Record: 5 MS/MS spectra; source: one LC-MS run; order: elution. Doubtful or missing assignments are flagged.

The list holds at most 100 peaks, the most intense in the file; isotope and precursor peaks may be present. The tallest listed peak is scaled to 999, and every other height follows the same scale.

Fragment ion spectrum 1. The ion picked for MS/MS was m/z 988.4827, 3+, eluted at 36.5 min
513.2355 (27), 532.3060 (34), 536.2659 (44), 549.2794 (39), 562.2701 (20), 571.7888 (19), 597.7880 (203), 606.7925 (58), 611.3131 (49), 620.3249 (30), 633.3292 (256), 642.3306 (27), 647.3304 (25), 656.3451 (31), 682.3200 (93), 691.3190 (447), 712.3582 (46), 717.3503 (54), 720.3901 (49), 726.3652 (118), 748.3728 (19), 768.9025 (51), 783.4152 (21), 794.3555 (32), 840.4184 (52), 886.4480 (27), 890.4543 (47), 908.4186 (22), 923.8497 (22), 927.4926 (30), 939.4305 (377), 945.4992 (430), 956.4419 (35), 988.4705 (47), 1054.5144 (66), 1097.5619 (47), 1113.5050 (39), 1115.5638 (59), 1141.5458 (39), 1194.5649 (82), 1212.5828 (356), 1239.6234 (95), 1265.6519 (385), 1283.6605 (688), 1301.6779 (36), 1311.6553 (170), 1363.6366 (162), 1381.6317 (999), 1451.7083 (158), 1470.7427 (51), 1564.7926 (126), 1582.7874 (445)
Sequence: KQEGPATQVDSAVGTLPATS[Phospho]PQSTSVQAK (0.85) or KQEGPATQVDSAVGTLPAT[Phospho]SPQSTSVQAK (0.05)
The fragments leave the site open.
Bond coverage: 11 of 28
Source protein: Isoform 6 of Treacle protein (TCOF1, Q13428-6)
Residues: 1054-1082
Peak labels (first sequence): 532.3060 (y5) | 720.3901 (y7) | 945.4992 (y9) | 1381.6317 (y13) | 691.3190 (y13++) | 611.3131 (b6) | 712.3582 (b7) | 840.4184 (b8) | 1054.5144 (b10) | 1141.5458 (b11) | 1212.5828 (b12) | 606.7925 (b12++) | 1311.6553 (b13) | 1582.7874 (b16) | 927.4926 (y9-H2O) | 1115.5638 (y11-H3PO4) | 1283.6605 (y13-H3PO4) | 642.3306 (y13-H3PO4++) | 682.3200 (y13-H2O++) | 562.2701 (b11-H2O++) | 1194.5649 (b12-H2O) | 597.7880 (b12-H2O++) | 647.3304 (b13-H2O++) | 1451.7083 (b15-H2O) | 726.3652 (b15-H2O++) | 1564.7926 (b16-H2O)

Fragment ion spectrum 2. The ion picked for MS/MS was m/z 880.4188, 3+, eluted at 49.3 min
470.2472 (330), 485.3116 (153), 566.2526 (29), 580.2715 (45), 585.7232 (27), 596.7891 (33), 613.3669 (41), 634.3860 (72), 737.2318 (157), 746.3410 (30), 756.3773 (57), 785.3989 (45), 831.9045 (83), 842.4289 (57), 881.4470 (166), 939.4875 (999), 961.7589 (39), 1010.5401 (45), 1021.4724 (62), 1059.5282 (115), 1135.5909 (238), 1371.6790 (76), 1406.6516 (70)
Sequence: GDLGPAS[Phospho]PSQELGSQPVPGGDGAPALGK (0.65) or GDLGPASPSQELGS[Phospho]QPVPGGDGAPALGK (0.15) or GDLGPASPS[Phospho]QELGSQPVPGGDGAPALGK (0.10)
The fragments leave the site open.
Source protein: Taperin (TPRN, Q4KMQ1)
Residues: 356-383
Peak labels (first sequence): 485.3116 (y5) | 613.3669 (y7) | 785.3989 (y9) | 842.4289 (y10) | 939.4875 (y11) | 470.2472 (y11++) | 1135.5909 (y13) | 580.2715 (b7-H3PO4) | 1021.4724 (b11-H3PO4) | 1406.6516 (b15-H3PO4)

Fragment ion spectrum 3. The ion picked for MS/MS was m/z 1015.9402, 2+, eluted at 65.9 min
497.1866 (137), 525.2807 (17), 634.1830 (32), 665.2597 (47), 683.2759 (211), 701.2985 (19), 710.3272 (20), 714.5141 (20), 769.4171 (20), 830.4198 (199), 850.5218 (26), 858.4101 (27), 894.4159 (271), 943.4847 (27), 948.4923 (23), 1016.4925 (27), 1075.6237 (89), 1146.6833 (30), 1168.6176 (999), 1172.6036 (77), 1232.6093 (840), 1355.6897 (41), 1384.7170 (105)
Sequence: S[Phospho]TSEGAWPQLPSGLSM[Oxidation]MR (0.20) or S[Phospho]TSEGAWPQLPSGLSMM[Oxidation]R (0.15) or STS[Phospho]EGAWPQLPSGLSM[Oxidation]MR (0.15) or ST[Phospho]SEGAWPQLPSGLSM[Oxidation]MR (0.05)
The fragments leave the site open.
Peak labels (first sequence): 710.3272 (y6) | 894.4159 (y8) | 1232.6093 (y11) | 830.4198 (y8-CH4SO) | 1168.6176 (y11-CH4SO) | 701.2985 (b7-H3PO4) | 525.2807 (WPQL internal)

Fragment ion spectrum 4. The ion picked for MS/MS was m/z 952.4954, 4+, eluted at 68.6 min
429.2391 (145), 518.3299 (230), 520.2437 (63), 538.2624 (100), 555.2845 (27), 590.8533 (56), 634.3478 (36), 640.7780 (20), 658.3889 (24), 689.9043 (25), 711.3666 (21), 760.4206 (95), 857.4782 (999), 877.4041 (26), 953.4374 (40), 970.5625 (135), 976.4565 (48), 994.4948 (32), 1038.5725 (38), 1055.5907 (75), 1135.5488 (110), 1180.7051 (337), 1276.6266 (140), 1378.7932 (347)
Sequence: AS[Phospho]PATQPPPLLPPSATGPDATVGGPAPTPLLPPSATASVK (0.40) or ASPAT[Phospho]QPPPLLPPSATGPDATVGGPAPTPLLPPSATASVK (0.10)
The fragments leave the site open.
Peak labels (first sequence): 760.4206 (y8) | 857.4782 (y9) | 429.2391 (y9++) | 970.5625 (y10) | 1180.7051 (y12) | 590.8533 (y12++) | 1378.7932 (y14) | 689.9043 (y14++) | 538.2624 (b6-H3PO4) | 1055.5907 (b11-H3PO4) | 1135.5488 (b11-H2O)

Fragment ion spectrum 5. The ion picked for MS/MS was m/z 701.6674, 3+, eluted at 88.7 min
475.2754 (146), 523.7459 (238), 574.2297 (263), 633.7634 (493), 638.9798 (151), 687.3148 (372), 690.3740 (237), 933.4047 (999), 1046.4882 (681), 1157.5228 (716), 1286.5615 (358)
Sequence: NMAEQIIQEIY[Phospho]SQIQSK (0.90)
Bond coverage: 5 of 16
Source protein: Transketolase (TKT, P29401)
Residues: 265-281
Peak labels: 690.3740 (y6) | 933.4047 (y7) | 1046.4882 (y8) | 523.7459 (y8++) | 574.2297 (b5) | 687.3148 (b6) | 1157.5228 (y9-H2O) | 1286.5615 (y10-NH3)

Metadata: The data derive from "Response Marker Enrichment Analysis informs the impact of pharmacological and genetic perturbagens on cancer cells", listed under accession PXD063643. The sample was obtained from Homo sapiens. This study builds and validates an enrichment method, Response Marker Enrichment Analysis, for inferring the effects of drugs on cancer cells from proteomics data. In this phosphoproteomics set, three acute myeloid leukaemia cell lines (P31/FUJ, MV4-11, HL-60) were treated with cytarabine for 2, 6 or 24 hours or left as controls, in triplicate, to build compound activity marker signatures. The enzyme used for digestion was trypsin. Recorded on Q Exactive.